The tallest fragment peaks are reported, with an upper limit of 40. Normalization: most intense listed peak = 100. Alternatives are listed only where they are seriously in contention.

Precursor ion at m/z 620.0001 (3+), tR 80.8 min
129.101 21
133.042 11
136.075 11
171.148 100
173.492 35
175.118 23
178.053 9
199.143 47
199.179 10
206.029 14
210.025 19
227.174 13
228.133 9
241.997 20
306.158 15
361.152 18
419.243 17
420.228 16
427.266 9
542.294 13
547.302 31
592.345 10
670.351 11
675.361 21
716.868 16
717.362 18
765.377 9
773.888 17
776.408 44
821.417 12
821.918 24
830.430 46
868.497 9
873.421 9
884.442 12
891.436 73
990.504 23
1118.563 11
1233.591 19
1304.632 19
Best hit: VVLNKADQVDTQQLMR
Est. probability: 99%
PTMs: none | Molecular formula: C78H136N24O26S | Calculated mass: 1856.9778 Da | Mass error: +0.3 ppm | Matched intensity: 70% | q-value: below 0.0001 | Protein match: EH domain-containing protein 4 (Ehd4, Q9EQP2) | Residues: 219-234
Ions assigned: a2 at 171.148, y1 at 175.118, b2 at 199.143, internal LN at 228.133, y2 at 306.158, y3 at 419.243, internal LNKA at 427.266, y4 at 547.302, y5 at 675.361, y12(2+) at 716.868, y13-NH3(2+) at 765.377, y13(2+) at 773.888, y6 at 776.408, y14-H2O(2+) at 821.417, y14-NH3(2+) at 821.918, y14(2+) at 830.430, b8 at 868.497, y7-H2O at 873.421, y7 at 891.436, y8 at 990.504, y9 at 1118.563, y10 at 1233.591, y11 at 1304.632

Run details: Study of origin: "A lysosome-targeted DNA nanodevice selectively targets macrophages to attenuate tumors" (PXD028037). The biological material was derived from Mus musculus. Proteolysis: trypsin. The spectra come from Orbitrap Fusion Lumos, and fragmentation was by HCD.